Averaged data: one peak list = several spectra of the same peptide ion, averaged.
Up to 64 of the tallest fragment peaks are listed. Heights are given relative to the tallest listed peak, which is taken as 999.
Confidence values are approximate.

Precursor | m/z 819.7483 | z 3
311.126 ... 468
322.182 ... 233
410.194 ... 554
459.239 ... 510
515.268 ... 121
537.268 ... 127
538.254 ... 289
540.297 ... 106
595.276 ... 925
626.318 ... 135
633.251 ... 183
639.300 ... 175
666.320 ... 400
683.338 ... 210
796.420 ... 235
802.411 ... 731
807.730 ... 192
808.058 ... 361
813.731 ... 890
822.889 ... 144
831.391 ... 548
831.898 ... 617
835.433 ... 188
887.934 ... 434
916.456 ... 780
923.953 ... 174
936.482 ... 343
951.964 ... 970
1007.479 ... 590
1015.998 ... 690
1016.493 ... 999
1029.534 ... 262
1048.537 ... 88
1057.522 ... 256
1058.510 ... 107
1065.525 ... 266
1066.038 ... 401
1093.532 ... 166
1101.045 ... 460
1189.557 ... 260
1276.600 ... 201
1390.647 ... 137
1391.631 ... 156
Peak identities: 322.18 = y2+ +FR | 459.24 = y3+ +H | 802.41 = y6+ +TEL | 916.46 = y7+ +N | 1029.53 = y8+ +L | 515.27 = y8++ | 1189.56 = y9+ +C(cam) | 595.28 = y9++ | 1276.60 = y10+ +S | 1390.65 = y11+ +N | 831.39 = y14++ +GTL | 887.93 = y15++ +L | 951.96 = y17++ +GA | 1016.00 = y18++ +Q | 1065.53 = y19++ +V | 1101.05 = y20++ +A | 683.34 = b7+ | 796.42 = b8+ +L | 822.89 = y14-NH3++ | 1007.48 = y18-NH3++ | 311.13 = b3-NH3+ | 410.19 = b4-NH3+ | 537.27 = b5-H2O+ | 538.25 = b5-NH3+ | 666.32 = b7-NH3+ | 835.43 = b9-H2O+ | 936.48 = b10-H2O+ | 813.73 = parent-H2O+++ | 831.90 = y14++ 13C | 1016.49 = y18++ 13C | 1066.04 = y19++ 13C | 1391.63 = y11+ 13C
Rank 1: QQAVQGALGTLNSC(cam)LNTELHFR (confident)
Modifications: carbamidomethylation on C14 | Molecular formula: C104H169N33O34S | Calculated monoisotopic mass: 2456.2230 Da | Bonds covered: 14 of 21 | From protein: ATP synthase subunit b, chloroplastic (atpF, P48186) | Position in protein: 146-167 | Species: Zea mays | Residues the ladder does not order: G6-A7, G9-L11, T17-L19, F21-R22

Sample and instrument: Origin (species): Zea mays. Fragmentation technique: CID.